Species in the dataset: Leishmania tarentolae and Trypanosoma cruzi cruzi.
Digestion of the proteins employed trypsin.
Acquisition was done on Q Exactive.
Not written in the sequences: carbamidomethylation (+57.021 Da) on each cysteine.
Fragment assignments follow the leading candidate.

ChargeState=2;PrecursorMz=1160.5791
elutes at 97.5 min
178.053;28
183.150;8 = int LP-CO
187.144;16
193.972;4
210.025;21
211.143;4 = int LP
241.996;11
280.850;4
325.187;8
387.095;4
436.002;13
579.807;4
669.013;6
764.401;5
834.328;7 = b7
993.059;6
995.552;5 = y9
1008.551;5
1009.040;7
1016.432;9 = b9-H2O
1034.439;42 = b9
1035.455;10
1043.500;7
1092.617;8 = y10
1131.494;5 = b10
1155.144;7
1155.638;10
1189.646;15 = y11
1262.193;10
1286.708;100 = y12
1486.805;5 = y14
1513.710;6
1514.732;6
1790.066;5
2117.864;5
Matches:
#1 KCEETGESLPPPPPVSELTPR: fairly confident
Modifications: only the fixed ones
Elemental formula: C100H162N26O35S
Monoisotopic mass: 2319.1417 Da
Mass error: +0.9 ppm
Bond coverage: 5 of 20
Neutral mass: 2319.144 Da
Residues the ladder does not order: K1-E7, S8-L9, P13-R21